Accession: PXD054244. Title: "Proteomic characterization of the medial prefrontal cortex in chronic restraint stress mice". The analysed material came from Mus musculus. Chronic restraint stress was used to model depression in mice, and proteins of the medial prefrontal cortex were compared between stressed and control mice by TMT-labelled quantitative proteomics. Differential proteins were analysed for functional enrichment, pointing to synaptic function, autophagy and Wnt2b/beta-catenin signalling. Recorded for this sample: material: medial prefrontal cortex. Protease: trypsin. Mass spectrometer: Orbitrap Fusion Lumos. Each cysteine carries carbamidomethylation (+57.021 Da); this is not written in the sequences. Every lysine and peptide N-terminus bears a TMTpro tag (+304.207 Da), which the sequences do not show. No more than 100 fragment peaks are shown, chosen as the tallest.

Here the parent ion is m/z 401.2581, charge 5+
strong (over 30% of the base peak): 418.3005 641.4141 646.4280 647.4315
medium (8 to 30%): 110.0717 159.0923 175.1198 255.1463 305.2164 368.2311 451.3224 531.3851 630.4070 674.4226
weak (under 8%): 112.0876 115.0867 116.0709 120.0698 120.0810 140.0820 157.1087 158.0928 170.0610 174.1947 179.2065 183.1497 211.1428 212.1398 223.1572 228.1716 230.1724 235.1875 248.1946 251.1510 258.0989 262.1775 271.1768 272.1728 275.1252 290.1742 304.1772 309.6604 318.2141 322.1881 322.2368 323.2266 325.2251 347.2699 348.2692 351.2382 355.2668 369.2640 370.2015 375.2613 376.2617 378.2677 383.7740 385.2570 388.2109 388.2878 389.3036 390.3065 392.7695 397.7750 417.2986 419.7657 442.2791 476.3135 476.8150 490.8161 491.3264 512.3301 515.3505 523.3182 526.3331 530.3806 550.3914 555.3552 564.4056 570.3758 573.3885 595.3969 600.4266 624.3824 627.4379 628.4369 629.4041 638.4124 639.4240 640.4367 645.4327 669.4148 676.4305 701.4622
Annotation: {"imm(H)": 110.07, "imm(W)": 159.09, "whole tag": 305.22, "y3++": 351.24, "b1++": 369.26, "b2++": 397.78, "y4++": 419.77, "y1+": 451.32, "y5++": 476.31, "b3++": 490.82, "b4++": 526.33, "y2+": 564.41, "y3+": 701.46}
Possible peptides:
  KGWALHHLK (prob. 90%)
Modified residues: only the fixed ones | Molecular formula: C76[13C]21H155N19[15N]6O19 | Error: +4.2 ppm | Matched intensity: 14% | Neutral mass: 2001.254 Da | Residues whose order the peaks leave open: none